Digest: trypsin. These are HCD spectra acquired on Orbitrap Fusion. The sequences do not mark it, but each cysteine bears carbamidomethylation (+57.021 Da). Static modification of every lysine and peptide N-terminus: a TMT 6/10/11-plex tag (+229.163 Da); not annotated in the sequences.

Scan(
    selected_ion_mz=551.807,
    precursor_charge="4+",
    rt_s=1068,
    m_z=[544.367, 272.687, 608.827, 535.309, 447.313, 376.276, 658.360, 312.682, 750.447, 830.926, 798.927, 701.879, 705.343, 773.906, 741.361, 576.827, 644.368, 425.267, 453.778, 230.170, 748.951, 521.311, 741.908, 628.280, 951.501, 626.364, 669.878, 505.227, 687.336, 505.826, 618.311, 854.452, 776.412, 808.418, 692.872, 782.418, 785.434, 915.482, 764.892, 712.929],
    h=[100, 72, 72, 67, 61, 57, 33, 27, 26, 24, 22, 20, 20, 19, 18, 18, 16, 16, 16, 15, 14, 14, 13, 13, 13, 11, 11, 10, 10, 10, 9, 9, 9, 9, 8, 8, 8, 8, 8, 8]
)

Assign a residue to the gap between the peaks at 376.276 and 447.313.
Difference 71.037, in line with alanine (A) (residue mass 71.037).

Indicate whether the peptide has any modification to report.
Yes - oxidation on M6.

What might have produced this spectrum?
FKDGYM(+15.99)VSSGNPAK 99%

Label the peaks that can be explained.
376.276 y1 +K, 447.313 y2 +A, 544.367 y3 +P, 272.687 y3++, 425.267 b3++ +FKD, 453.778 b4++ +G, 535.309 b5++ +Y, 608.827 b6++ +M(+15.99), 658.360 b7++ +V, 701.879 b8++ +S, 773.906 b10++ +SG, 830.926 b11++ +N, 785.434 y6-NH3, 692.872 b8-H2O++, 764.892 b10-H2O++, 230.170 whole tag

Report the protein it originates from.
40S ribosomal protein S3 (CHLRE_02g102250v5, A0A2K3E2C7), residues 109 to 122.

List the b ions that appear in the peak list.
b3, b4, b5, b6, b7, b8, b10 and b11.

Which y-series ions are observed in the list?
y1, y2 and y3.

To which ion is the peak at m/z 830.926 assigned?
The peak at m/z 830.926 is assigned to b11++, which represents the first 11 residues (FKDGYMVSSGN), charge 2+.